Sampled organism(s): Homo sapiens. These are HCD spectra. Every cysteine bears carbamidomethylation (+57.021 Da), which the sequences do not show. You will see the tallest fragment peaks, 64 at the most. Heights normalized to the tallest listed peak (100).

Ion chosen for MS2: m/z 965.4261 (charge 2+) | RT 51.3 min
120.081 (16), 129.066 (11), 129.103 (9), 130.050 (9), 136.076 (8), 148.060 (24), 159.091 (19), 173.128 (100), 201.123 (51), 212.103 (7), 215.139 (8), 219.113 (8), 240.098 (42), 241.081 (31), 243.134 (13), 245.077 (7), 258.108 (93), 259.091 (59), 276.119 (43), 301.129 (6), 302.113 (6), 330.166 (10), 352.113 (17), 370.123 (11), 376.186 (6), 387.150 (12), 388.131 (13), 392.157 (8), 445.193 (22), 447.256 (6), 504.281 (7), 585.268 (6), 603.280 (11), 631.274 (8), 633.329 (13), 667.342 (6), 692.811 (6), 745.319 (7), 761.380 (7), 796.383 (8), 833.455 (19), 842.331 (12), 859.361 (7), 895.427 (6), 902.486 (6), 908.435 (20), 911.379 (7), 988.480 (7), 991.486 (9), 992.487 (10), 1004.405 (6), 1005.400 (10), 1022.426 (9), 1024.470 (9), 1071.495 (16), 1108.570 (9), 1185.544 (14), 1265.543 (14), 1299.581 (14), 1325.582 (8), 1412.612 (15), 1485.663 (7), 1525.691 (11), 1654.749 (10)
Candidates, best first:
1. SIEDWNNYKDFLEQE (prob. 0.99)
Error: -2.7 ppm
Bonds covered: 12 of 14
Species: Homo sapiens
Measured neutral mass: 1928.838 Da
Order not fixed by the main ion series: S1-I2, K9-D10
Peak annotations:
| m/z | ion |
|---|---|
| 173.128 | a2 |
| 258.108 | y2-H2O |
| 259.091 | y2-NH3 |
| 201.123 | b2 |
| 276.119 | y2 |
| 148.060 | y1 |
| 445.193 | b4 |
| 908.435 | y7 |
| 159.091 | imm W |
| 1071.495 | y8 |
| 120.081 | imm F |
| 1412.612 | b11 |
| 1185.544 | y9 |
| 1299.581 | y10 |
| 1265.543 | b10 |
| 243.134 | IE internal |
| 388.131 | y3-NH3 |
| 842.331 | b7-NH3 |
| 387.150 | y3-H2O |
| 1525.691 | b12 |
| 603.280 | a5 |
| 330.166 | b3 |
| 1654.749 | b13 |
| 1005.400 | b8-NH3 |
| 1022.426 | b8 |
| 130.050 | y1-H2O |
| 136.076 | imm Y |
| 392.157 | NNY internal |
| 215.139 | IE-CO internal |
| 631.274 | b5 |
| 745.319 | b6 |
| 859.361 | b7 |
| 504.281 | KDFL internal |
| 245.077 | ED internal |
| 1485.663 | y11 |
| 301.129 | WN internal |
| 1004.405 | b8-H2O |
| 376.186 | DFL internal |
| 302.113 | DW internal |